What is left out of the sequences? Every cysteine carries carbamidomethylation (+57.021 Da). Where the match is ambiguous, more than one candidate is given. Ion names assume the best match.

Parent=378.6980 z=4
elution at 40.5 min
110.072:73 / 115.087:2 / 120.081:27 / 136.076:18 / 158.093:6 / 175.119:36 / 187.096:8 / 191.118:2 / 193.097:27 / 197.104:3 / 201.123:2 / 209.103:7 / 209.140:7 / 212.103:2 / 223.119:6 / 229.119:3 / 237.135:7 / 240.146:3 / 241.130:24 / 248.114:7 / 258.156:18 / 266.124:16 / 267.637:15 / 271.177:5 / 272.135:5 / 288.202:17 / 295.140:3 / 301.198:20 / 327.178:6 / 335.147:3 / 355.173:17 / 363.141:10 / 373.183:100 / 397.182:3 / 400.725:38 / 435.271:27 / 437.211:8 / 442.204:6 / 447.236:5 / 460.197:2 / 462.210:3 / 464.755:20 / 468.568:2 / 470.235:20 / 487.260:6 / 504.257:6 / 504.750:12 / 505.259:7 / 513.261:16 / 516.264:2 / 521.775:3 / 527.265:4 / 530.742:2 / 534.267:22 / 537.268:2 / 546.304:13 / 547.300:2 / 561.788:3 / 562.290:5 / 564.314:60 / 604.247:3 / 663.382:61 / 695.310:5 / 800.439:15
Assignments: y1+ = 175.12, y2+ = 288.20, y3+ = 435.27, y4+ = 564.31, y5+ = 663.38, y6+ = 800.44, y6++ = 400.73, y8++ = 464.76, y9++ = 521.78, b2+ = 258.16, b3+ = 373.18, b3++ = 187.10, b4+ = 470.24, y1-NH3+ = 158.09, y2-NH3+ = 271.18, y4-H2O+ = 546.30, y9-NH3++ = 513.26, y10-NH3++ = 561.79, b2-H2O+ = 240.15, b2-NH3+ = 241.13, b3-H2O+ = 355.17, b7-NH3+ = 695.31, b10-NH3++ = 530.74, internal VE-CO = 201.12, internal AH = 209.10, internal HV-CO = 209.14, internal PN = 212.10, internal VE = 229.12, internal HV = 237.14, internal GAH = 266.12, internal RD = 272.14, internal AHVE = 437.21, imm. H = 110.07, imm. F = 120.08
Possible sequences:
- TRDPNGAHVEFLR - near certain
Modifications: none | Molecular formula: C65H102N22O20 | Precursor mass error: -0.8 ppm | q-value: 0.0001 | Order not fixed by the main ion series: T1-R2, G6-A7

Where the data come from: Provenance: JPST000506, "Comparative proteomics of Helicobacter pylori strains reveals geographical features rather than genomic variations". Sample conditions: organism: Helicobacter pylori. Protease: trypsin.